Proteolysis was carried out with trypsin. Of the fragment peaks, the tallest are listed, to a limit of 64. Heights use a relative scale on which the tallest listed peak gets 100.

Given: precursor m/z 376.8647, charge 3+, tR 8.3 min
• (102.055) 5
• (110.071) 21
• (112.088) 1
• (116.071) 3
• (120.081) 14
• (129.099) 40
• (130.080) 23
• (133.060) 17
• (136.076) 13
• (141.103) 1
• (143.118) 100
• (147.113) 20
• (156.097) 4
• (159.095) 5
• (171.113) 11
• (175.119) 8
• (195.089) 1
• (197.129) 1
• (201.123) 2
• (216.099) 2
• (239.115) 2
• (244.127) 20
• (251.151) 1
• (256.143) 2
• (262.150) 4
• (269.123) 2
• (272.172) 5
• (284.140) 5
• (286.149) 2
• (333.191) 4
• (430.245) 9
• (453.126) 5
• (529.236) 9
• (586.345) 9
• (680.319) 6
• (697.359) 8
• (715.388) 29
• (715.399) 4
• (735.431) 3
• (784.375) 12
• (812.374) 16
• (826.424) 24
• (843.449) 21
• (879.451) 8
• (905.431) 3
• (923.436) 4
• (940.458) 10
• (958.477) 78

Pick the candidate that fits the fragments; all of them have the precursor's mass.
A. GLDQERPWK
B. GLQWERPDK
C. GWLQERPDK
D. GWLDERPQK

A, peptide GLDQERPWK.

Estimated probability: 99%
Matched peaks:
102.055 → imm. E
112.088 → imm. R-NH3
143.118 → a2
147.113 → y1
171.113 → b2
256.143 → int. PW-CO
284.140 → int. PW
286.149 → int. ER
333.191 → y2
430.245 → y3
529.236 → int. DQER
586.345 → y4
715.388 → y5
826.424 → y6-NH3
843.449 → y6
940.458 → y7-H2O
958.477 → y7